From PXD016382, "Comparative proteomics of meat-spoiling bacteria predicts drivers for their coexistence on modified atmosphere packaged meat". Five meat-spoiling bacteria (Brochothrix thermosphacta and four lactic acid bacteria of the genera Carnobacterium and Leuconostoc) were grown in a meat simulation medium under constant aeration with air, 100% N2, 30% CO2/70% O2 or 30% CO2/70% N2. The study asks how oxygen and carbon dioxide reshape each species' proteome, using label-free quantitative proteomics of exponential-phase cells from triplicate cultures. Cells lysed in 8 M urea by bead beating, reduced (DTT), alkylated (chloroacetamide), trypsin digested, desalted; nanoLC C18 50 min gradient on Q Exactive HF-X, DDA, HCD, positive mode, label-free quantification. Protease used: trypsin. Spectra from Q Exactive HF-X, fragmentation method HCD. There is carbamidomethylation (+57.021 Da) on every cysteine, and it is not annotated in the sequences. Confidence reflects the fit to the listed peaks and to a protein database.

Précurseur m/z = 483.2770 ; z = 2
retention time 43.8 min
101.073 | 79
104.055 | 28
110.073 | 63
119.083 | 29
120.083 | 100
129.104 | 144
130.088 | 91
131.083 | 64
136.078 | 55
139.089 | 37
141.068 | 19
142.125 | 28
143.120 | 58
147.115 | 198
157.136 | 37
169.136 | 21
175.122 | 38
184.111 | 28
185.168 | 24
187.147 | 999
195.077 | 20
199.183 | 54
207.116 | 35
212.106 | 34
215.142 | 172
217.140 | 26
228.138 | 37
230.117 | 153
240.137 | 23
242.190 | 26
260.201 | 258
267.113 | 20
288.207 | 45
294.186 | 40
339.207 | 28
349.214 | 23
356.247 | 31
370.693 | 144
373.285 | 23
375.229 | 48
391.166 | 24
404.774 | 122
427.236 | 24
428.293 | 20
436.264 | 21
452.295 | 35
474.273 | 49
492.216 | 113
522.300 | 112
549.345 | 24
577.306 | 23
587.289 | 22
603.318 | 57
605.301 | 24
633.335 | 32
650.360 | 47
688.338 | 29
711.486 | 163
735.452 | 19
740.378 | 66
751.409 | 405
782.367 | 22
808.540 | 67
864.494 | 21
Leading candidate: TLTQFDIK
Match probability: 99%
PTMs: none | Precursor error: +17.1 ppm | Explained intensity: 64% | Neutral mass: 964.539 Da
Interpreted peaks: 101.07 imm(Q), 120.08 imm(F), 129.10 y1-H2O, 130.09 y1-NH3, 147.12 y1, 187.15 a2, 212.11 int(TQ-H2O), 215.14 b2, 230.12 int(TQ), 242.19 y2-H2O, 260.20 y2, 375.23 y3, 391.17 int(QFD), 474.27 precursor-H2O++, 492.22 int(TQFD), 522.30 y4, 633.34 y5-NH3, 650.36 y5, 688.34 b6-H2O, 751.41 y6, 864.49 y7